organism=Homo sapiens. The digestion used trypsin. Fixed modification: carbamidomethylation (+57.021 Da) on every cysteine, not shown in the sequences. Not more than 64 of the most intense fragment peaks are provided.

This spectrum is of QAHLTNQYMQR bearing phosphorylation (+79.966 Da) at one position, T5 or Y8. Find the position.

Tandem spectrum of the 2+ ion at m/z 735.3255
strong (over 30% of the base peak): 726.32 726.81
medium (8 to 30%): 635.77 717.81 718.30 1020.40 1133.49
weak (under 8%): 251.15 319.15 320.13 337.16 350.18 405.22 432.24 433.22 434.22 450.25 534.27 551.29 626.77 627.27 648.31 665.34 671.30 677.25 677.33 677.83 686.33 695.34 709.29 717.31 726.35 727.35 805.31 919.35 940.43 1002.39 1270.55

Assigned site Y8: QAHLTNQY[+79.9663]MQR. Modification at Y8 explains y4 at 677.25, y5 at 805.31 and y6 at 919.35; modification at T5 does not.

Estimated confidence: very strong
What each peak is: {"internal HL": 251.15, "b3-H2O": 319.15, "b3-NH3": 320.13, "b3": 337.16, "b4-H2O": 432.24, "b4-NH3": 433.22, "y3": 434.22, "b4": 450.25, "b5-NH3": 534.27, "b5": 551.29, "y9-H2O++": 626.77, "y9-NH3++": 627.27, "y9++": 635.77, "b6-NH3": 648.31, "b6": 665.34, "y10++": 671.30, "y4": 677.25, "parent-H3PO4++": 686.33, "parent-H2O++": 726.32, "parent-NH3++": 726.81, "y5": 805.31, "y6": 919.35, "y7-H2O": 1002.39, "y7": 1020.40, "y8": 1133.49, "y9": 1270.55}